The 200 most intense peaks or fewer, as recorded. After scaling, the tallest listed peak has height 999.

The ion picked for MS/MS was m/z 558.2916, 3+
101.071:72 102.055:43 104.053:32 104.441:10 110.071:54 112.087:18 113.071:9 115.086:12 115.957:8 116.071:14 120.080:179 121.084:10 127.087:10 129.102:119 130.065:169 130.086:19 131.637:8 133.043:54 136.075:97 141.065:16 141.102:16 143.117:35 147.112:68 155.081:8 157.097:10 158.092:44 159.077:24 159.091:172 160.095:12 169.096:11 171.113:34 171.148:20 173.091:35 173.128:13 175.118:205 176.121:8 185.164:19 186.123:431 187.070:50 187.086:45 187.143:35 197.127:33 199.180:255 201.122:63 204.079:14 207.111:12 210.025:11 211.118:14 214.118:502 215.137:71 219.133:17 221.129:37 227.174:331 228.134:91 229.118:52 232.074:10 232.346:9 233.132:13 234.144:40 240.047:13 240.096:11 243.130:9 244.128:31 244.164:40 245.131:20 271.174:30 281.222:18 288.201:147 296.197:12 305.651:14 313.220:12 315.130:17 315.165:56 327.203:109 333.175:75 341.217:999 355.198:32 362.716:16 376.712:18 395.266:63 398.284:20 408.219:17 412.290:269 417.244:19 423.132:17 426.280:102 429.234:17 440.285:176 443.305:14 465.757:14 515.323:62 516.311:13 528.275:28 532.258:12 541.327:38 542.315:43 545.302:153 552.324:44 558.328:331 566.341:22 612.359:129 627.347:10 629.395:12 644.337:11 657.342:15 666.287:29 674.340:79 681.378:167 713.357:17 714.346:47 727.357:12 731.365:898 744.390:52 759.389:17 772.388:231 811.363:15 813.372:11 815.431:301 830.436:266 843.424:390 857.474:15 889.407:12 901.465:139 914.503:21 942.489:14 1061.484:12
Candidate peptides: {"ARVVWC(cam)AVGEQELR": "99%"}
Monoisotopic mass: 1671.8515 Da | Matched intensity: 38% | Backbone bonds with an ion: 10 of 13 | Protein: Lactotransferrin (LTF, P02788) | Position in protein: 362-375 | Stretches of unproven order: A1-V4
Annotated peaks: 101.071 Q immonium | 102.055 E immonium | 112.087 R-NH3 immonium | 133.043 C(cam) immonium | 158.092 y1-NH3 | 159.091 W immonium | 160.095 W immonium iso1 | 175.118 y1 | 176.121 y1 iso1 | 211.118 b2-NH3 | 228.134 int. AVG | 271.174 y2-NH3 | 288.201 y2 | 315.130 int. GEQ | 398.284 a4 | 417.244 y3 | 426.280 b4 | 528.275 y4-NH3 | 545.302 y4 | 612.359 b5 | 674.340 y5 | 713.357 y6-H2O | 731.365 y6 | 744.390 a6 | 772.388 b6 | 815.431 a7 | 830.436 y7 | 843.424 b7 | 901.465 y8 | 914.503 a8 | 942.489 b8

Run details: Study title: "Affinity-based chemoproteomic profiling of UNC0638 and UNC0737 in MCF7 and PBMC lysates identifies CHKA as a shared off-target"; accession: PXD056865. Source organism: Homo sapiens. Experimental condition: strain: peripheral blood mononuclear cells; material: whole cell lysate; extract: affinity pull-down on immobilised UNC0965 (biotinylated UNC0638). Proteins were cut into peptides with trypsin. Spectra from Q Exactive. Processing: isotope clusters collapsed and converted to charge 1; other peaks left as measured.